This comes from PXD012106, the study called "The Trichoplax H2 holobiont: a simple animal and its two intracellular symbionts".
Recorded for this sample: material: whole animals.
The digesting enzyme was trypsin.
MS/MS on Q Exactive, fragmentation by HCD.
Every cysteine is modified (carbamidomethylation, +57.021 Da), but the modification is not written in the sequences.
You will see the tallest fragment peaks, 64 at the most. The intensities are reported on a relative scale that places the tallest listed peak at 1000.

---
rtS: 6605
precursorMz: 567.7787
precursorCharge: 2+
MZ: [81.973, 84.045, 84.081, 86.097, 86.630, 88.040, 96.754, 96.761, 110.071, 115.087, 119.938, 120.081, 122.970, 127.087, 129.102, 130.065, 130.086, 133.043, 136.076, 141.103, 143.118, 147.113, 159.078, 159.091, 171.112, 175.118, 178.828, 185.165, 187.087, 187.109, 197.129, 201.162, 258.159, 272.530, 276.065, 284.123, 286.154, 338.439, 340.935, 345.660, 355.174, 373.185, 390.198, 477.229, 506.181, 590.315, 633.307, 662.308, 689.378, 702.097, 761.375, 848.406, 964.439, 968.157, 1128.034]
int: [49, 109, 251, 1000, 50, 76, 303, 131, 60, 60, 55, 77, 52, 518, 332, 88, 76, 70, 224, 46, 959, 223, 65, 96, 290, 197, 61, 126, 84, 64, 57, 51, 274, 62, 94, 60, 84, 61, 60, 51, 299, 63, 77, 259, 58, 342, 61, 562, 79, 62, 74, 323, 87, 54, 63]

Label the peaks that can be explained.
84.045 = immonium E-H2O, 84.081 = immonium K-NH3, 86.097 = immonium L/I, 88.040 = immonium D, 129.102 = y1-H2O, 130.086 = y1-NH3, 133.043 = immonium C(cam), 143.118 = a2, 147.113 = y1, 171.112 = b2, 390.198 = y4, 477.229 = y5, 590.315 = y6, 689.378 = y7, 964.439 = y9

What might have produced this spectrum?
GIDCVISGGEK (prob. 0.99)

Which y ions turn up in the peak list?
y1, y4, y5, y6, y7 and y9.

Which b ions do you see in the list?
b2.